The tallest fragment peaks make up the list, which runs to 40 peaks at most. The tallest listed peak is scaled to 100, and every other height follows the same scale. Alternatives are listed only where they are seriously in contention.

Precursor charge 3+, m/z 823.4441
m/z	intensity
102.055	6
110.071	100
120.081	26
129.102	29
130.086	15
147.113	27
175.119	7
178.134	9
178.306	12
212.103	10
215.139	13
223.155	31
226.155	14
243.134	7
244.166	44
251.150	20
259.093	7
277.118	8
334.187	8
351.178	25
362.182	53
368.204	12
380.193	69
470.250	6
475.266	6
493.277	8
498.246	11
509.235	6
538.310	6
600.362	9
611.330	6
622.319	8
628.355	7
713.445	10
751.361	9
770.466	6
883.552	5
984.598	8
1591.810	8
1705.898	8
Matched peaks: 147.113 y1 +K | 244.166 y2 +P | 984.598 y8 | 243.134 b2 +EL | 380.193 b3 +H | 493.277 b4 +I | 622.319 b5 +E | 751.361 b6 +E | 129.102 y1-18 | 130.086 y1-17 | 226.155 y2-18 | 362.182 b3-18 | 475.266 b4-18 | 102.055 a1 | 215.139 a2 | 212.103 internal-PN | 223.155 internal-LH-28 | 251.150 internal-LH | 259.093 internal-EE | 277.118 internal-EF | 368.204 internal-PNR | 509.235 internal-HIEE | 628.355 internal-PNRFL | 110.071 Imm-H | 120.081 Imm-F
Likeliest peptide: ELHIEEFESSLGLPNRFLIPK - fairly high
Mods: none
Formula: C114H178N28O33
Theoretical neutral mass: 2467.3111 Da
Matched intensity: 80%
Species: Scylla paramamosain
Precursor neutral mass: 2467.310 Da
Residues whose order the peaks leave open: E1-L2, F7-L13, P14-I19

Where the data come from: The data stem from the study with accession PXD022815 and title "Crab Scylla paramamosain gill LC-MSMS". The origin of the sample is Scylla paramamosain. Gill proteins extracted with 8 M urea and sonication, cleaned up, separated by SDS-PAGE in five fractions, in-gel trypsin digestion, fractions pooled; C18 nanoLC with 194 min gradient on Orbitrap Fusion Lumos, DDA HCD; MaxQuant LFQ. Cleaved with trypsin. The peptide ions were fragmented by HCD; the mass spectrometer was Orbitrap Fusion Lumos.